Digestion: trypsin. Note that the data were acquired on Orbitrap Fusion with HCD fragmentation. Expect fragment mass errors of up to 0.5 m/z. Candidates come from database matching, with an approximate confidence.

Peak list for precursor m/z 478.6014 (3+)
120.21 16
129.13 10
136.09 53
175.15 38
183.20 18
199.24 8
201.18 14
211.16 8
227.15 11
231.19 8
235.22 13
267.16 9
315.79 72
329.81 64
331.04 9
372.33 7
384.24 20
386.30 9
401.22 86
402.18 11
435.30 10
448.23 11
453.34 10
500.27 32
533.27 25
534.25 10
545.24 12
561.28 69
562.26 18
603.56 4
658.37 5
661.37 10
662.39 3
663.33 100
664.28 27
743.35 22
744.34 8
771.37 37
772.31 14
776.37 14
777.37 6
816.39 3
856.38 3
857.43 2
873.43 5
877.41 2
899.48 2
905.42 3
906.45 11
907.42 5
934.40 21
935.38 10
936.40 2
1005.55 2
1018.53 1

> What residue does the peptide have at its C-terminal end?
R = arginine.

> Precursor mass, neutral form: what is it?
1432.782 Da, where the mass equals 3 times (m/z − 1.00728).

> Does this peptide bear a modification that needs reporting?
No reportable modification.

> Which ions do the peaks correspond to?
[(175.15, "y_1 +R"), (401.22, "y_3 +PE"), (201.18, "y_3(2+)"), (500.27, "y_4 +V"), (663.33, "y_5 +Y"), (776.37, "y_6 +I"), (873.43, "y_7 +P"), (448.23, "b_4"), (561.28, "b_5 +L"), (658.37, "b_6 +P"), (329.81, "b_6(2+)"), (771.37, "b_7 +I"), (386.30, "b_7(2+)"), (934.40, "b_8 +Y"), (384.24, "y_3-NH3"), (856.38, "y_7-NH3"), (227.15, "b_2-NH3"), (533.27, "a_5"), (120.21, "F immonium"), (136.09, "Y immonium"), (402.18, "y_3 M+1"), (562.26, "b_5 M+1"), (664.28, "y_5 M+1"), (772.31, "b_7 M+1"), (777.37, "y_6 M+1"), (935.38, "b_8 M+1")]

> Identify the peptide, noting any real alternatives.
SRFGLPIYVPER, confident, 99%

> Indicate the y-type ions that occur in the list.
y1, y3, y4, y5, y6 and y7.

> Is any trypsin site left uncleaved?
The peptide has 1, after R2.

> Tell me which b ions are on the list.
b4, b5, b6, b7 and b8.

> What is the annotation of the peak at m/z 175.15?
m/z 175.15 corresponds to y_1, i.e. the last residue (R), charge 1+.